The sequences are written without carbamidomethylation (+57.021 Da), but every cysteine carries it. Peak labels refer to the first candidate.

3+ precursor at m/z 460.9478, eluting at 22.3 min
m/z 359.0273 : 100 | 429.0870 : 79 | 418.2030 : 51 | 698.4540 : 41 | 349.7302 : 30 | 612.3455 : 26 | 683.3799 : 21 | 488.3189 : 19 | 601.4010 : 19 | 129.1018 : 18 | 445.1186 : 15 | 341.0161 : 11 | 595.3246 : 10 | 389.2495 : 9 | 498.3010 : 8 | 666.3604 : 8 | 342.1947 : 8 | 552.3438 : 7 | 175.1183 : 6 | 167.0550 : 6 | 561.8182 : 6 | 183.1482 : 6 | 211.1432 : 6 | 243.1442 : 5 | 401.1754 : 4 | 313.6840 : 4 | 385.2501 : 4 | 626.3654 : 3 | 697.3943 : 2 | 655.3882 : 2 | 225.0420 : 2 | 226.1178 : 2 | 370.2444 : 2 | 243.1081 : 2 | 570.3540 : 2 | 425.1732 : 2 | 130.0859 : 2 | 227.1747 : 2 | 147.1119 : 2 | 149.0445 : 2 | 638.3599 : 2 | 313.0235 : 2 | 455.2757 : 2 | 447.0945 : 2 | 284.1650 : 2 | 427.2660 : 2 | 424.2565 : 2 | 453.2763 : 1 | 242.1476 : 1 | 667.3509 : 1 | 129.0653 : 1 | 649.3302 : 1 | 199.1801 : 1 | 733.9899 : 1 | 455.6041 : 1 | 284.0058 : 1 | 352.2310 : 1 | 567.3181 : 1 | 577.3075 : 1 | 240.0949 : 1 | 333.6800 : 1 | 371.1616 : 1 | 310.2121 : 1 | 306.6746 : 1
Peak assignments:
- y1-H2O, 129.1018
- y1-NH3, 130.0859
- y1, 147.1119
- internal GAN, 243.1081
- b6++, 306.6746
- internal PLV, 310.2121
- b7-NH3++, 333.6800
- b7++, 342.1947
- y6++, 349.7302
- b3-H2O, 352.2310
- b3, 370.2444
- y7++, 385.2501
- y3, 389.2495
- internal PLVN, 424.2565
- b4, 427.2660
- precursor-NH3+++, 455.2757
- y4, 488.3189
- b5, 498.3010
- y11-NH3++, 561.8182
- b6-NH3, 595.3246
- y5, 601.4010
- b6, 612.3455
- a7, 655.3882
- b7-NH3, 666.3604
- b7, 683.3799
- y6, 698.4540
Top hit: KIQGANAPLVNKK
Probability: 0.99
Competing matches: none
Molecular formula: C61H109N19O17 | Monoisotopic mass: 1379.8249 Da | Error: -2.4 ppm | Matched intensity: 42% | Cleavages seen: 9 of 12 | Protein: Thioredoxin domain-containing protein 3 (NME8, Q8N427) | Protein positions: 97-109 | Taxon: Homo sapiens | Order taken from the database: K1-Q3, N11-K12

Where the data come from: This sample is of Homo sapiens origin. Precursor fragmentation: HCD.